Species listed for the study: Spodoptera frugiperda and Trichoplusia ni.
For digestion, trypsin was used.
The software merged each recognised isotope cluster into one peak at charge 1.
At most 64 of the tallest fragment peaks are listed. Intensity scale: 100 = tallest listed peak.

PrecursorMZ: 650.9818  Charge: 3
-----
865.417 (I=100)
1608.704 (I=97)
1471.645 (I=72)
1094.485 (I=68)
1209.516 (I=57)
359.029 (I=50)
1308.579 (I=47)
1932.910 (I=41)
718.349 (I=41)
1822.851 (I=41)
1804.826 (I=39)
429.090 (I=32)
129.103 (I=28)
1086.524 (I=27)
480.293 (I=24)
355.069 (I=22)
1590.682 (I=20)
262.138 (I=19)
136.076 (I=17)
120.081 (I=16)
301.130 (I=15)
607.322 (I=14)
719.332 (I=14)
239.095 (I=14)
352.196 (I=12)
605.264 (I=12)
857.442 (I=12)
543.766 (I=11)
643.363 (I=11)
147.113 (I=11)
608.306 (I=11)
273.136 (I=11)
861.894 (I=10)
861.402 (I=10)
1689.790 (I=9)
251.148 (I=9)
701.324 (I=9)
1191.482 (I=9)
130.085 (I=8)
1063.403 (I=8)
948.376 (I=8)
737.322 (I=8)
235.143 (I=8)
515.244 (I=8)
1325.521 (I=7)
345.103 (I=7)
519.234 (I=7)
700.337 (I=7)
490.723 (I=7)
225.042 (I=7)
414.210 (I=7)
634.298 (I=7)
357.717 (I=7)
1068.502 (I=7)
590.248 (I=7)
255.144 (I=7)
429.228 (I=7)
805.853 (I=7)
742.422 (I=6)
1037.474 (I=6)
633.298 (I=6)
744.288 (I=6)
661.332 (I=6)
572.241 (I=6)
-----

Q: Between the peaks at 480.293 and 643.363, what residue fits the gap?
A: Here the gap is 163.070, a match for tyrosine (Y) with its residue mass of 163.063.

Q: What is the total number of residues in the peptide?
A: It has 17 residues.

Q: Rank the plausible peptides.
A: KTIHYVDGGDFGNREDK (99%)

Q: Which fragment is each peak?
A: 147.113: y1+ | 262.138: y2+ | 661.332: y5+ | 718.349: y6+ | 865.417: y7+ | 490.723: y8++ | 1037.474: y9+ | 519.234: y9++ | 1094.485: y10+ | 1209.516: y11+ | 605.264: y11++ | 1308.579: y12+ | 1471.645: y13+ | 1608.704: y14+ | 861.402: y15++ | 1822.851: y16+ | 480.293: b4+ | 643.363: b5+ | 742.422: b6+ | 857.442: b7+ | 429.228: b7++ | 1086.524: b10+ | 543.766: b10++ | 1689.790: b15+ | 1804.826: b16+ | 129.103: y1-H2O+ | 130.085: y1-NH3+ | 700.337: y6-H2O+ | 701.324: y6-NH3+ | 1191.482: y11-H2O+ | 1590.682: y14-H2O+ | 1068.502: b10-H2O+ | 251.148: int IH | 273.136: int HY-CO | 301.130: int HY | 345.103: int DGGD | 352.196: int TIH | 120.081: imm(F) | 136.076: imm(Y)

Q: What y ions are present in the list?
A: y1, y2, y5, y6, y7, y8, y9, y10, y11, y12, y13, y14, y15 and y16.